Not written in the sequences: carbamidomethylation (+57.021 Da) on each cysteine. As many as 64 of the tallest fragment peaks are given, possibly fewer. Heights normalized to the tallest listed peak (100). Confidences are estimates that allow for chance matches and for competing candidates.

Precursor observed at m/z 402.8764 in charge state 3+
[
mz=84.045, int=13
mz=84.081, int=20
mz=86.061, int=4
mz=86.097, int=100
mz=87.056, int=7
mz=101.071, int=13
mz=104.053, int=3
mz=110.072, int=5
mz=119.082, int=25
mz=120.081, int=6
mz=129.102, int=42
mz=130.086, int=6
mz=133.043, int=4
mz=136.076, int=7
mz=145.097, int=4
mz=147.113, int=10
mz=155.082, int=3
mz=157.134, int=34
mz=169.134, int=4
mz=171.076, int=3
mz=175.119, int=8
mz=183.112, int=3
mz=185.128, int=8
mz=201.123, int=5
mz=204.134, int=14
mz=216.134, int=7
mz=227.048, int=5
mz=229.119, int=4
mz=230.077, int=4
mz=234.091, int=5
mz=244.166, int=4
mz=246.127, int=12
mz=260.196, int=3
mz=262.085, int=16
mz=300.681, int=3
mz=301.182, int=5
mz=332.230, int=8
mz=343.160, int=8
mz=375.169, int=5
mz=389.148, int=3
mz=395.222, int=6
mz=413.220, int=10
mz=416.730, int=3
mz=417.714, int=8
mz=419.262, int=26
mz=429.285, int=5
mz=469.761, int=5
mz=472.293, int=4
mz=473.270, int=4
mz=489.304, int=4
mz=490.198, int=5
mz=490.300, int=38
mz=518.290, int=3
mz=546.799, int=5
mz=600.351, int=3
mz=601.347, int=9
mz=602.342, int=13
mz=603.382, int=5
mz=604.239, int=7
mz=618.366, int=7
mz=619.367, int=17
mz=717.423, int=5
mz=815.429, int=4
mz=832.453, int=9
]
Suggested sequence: TCLDNLASKGK (0.99)
Molecular formula: C49H87N15O18S
Theoretical neutral mass: 1205.6074 Da
Error: -0.0 ppm
Explained intensity: 64%
Bond coverage: 9 of 10
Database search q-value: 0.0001
Interpreted peaks:
[
mz=84.045, int=13, id=n/a
mz=84.081, int=20, id=immonium K-17
mz=86.061, int=4, id=n/a
mz=86.097, int=100, id=immonium L/I
mz=87.056, int=7, id=immonium N
mz=101.071, int=13, id=n/a
mz=104.053, int=3, id=n/a
mz=110.072, int=5, id=n/a
mz=119.082, int=25, id=n/a
mz=120.081, int=6, id=n/a
mz=129.102, int=42, id=y1-18
mz=130.086, int=6, id=y1-17
mz=133.043, int=4, id=immonium C(cam)
mz=136.076, int=7, id=n/a
mz=145.097, int=4, id=n/a
mz=147.113, int=10, id=y1
mz=155.082, int=3, id=n/a
mz=157.134, int=34, id=int LA-28
mz=169.134, int=4, id=n/a
mz=171.076, int=3, id=n/a
mz=175.119, int=8, id=n/a
mz=183.112, int=3, id=n/a
mz=185.128, int=8, id=int LA
mz=201.123, int=5, id=int LD-28
mz=204.134, int=14, id=y2
mz=216.134, int=7, id=int SK
mz=227.048, int=5, id=n/a
mz=229.119, int=4, id=int LD
mz=230.077, int=4, id=int DN
mz=234.091, int=5, id=a2
mz=244.166, int=4, id=n/a
mz=246.127, int=12, id=n/a
mz=260.196, int=3, id=n/a
mz=262.085, int=16, id=b2
mz=300.681, int=3, id=n/a
mz=301.182, int=5, id=n/a
mz=332.230, int=8, id=y3
mz=343.160, int=8, id=int LDN
mz=375.169, int=5, id=b3
mz=389.148, int=3, id=int CLD
mz=395.222, int=6, id=n/a
mz=413.220, int=10, id=n/a
mz=416.730, int=3, id=y8(2+)
mz=417.714, int=8, id=n/a
mz=419.262, int=26, id=y4
mz=429.285, int=5, id=n/a
mz=469.761, int=5, id=n/a
mz=472.293, int=4, id=y5-18
mz=473.270, int=4, id=y9(2+)
mz=489.304, int=4, id=n/a
mz=490.198, int=5, id=b4
mz=490.300, int=38, id=y5
mz=518.290, int=3, id=n/a
mz=546.799, int=5, id=n/a
mz=600.351, int=3, id=n/a
mz=601.347, int=9, id=n/a
mz=602.342, int=13, id=n/a
mz=603.382, int=5, id=y6
mz=604.239, int=7, id=b5
mz=618.366, int=7, id=n/a
mz=619.367, int=17, id=n/a
mz=717.423, int=5, id=y7
mz=815.429, int=4, id=y8-17
mz=832.453, int=9, id=y8
]

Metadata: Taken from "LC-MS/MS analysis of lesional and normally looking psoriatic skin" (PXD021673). The origin of the sample is Homo sapiens. Digested with trypsin. Instrument and fragmentation method: Q Exactive, HCD.